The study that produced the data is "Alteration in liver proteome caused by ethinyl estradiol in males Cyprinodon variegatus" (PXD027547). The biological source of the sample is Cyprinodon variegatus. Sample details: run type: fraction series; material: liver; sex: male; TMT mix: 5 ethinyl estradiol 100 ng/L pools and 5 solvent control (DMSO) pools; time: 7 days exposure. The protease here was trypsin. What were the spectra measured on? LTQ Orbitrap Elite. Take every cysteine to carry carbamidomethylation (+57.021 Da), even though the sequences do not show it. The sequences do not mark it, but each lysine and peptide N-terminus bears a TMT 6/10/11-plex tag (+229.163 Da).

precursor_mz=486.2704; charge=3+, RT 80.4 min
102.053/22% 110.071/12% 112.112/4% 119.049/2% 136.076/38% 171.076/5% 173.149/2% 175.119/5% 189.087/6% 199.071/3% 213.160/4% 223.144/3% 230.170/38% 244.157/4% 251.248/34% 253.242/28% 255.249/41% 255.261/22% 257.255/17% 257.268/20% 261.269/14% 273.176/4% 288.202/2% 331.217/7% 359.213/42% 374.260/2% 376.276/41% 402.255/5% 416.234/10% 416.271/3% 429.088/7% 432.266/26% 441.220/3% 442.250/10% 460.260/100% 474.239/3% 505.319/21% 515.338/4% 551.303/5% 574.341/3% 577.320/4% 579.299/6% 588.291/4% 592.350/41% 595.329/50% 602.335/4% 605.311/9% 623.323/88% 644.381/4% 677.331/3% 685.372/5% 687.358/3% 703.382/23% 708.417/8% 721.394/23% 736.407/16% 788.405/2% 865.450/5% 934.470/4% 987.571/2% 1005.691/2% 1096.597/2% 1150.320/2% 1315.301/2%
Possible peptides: {"ETYIESEK": "firm, 99%"}
Calculated monoisotopic mass: 1455.7863 Da | Error: +2.1 ppm | Intensity explained: 66% | Bonds covered: 7 of 7 | Order not fixed by the main ion series: none
Labelled peaks: y1 (376.276); y2 (505.319); y3 (592.350); y4 (721.394); b1 (359.213); b2 (460.260); b3 (623.323); b4 (736.407); b5 (865.450); y2-18^2+ (244.157); y3-18 (574.341); y4-18 (703.382); b2-18 (442.250); b3-18 (605.311); b6-18 (934.470); a1 (331.217); a2 (432.266); a3 (595.329); a4 (708.417); immonium E (102.053); immonium Y (136.076); tag ion (230.170)